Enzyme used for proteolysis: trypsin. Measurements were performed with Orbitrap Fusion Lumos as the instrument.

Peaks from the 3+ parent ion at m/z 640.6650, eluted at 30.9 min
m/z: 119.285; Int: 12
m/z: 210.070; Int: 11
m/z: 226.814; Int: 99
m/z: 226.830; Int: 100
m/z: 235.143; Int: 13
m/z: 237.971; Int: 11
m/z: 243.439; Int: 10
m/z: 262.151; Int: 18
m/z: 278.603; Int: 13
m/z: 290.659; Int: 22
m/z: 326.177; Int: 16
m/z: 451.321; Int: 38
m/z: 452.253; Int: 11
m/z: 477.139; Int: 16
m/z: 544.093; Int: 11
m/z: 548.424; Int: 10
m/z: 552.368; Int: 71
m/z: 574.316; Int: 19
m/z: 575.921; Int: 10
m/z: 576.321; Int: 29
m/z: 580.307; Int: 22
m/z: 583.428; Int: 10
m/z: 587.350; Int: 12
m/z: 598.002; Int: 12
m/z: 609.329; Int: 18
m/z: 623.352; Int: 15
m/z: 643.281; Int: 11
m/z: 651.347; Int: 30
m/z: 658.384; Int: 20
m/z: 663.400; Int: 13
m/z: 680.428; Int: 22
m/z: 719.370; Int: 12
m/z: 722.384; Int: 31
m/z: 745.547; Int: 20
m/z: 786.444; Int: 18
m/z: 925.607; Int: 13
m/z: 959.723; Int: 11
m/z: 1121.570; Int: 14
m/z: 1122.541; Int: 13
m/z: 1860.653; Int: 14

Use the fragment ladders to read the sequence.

With a charge of 3+, the precursor at m/z 640.6650 amounts to 1918.973 Da as a neutral molecule.

Beginning at water plus a proton (19.018), read the y ions from the C-terminus:
y1 451.321: +432.303 = K(+304.21)
y2 552.368: +101.047 = T
y3 680.428: +128.060 = Q
What remains between the final y ion and the whole peptide (MH+)? 1239.55 = an unresolved gap

b ions, from the N-terminus, starting at a proton (1.007):
b1 452.253: +451.246 = M(+15.99) with the terminal +304.21
b2 580.307: +128.054 = Q
b3 651.347: +71.040 = A
b4 722.384: +71.037 = A

Across the two ladders, b 722.384 to the complement of y 680.428: 518.18 = an unresolved gap

Together the steps give (+304.21)-M(+15.99)QAA[518.18 Da]QTK(+304.21), with each open stretch written as its mass.

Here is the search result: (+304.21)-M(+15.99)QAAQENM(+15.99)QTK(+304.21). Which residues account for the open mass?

QENM(+15.99) weighs 518.179, for the gap of 518.18.
Total: 1918.974 Da calculated, 1918.973 Da from the precursor.

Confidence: 99%
Fragment ions:
451.321 y1
452.253 b1
552.368 y2
580.307 b2
587.350 b3-CH4SO
623.352 a3
651.347 b3
658.384 b4-CH4SO
663.400 y3-NH3
680.428 y3
722.384 b4
786.444 b5-CH4SO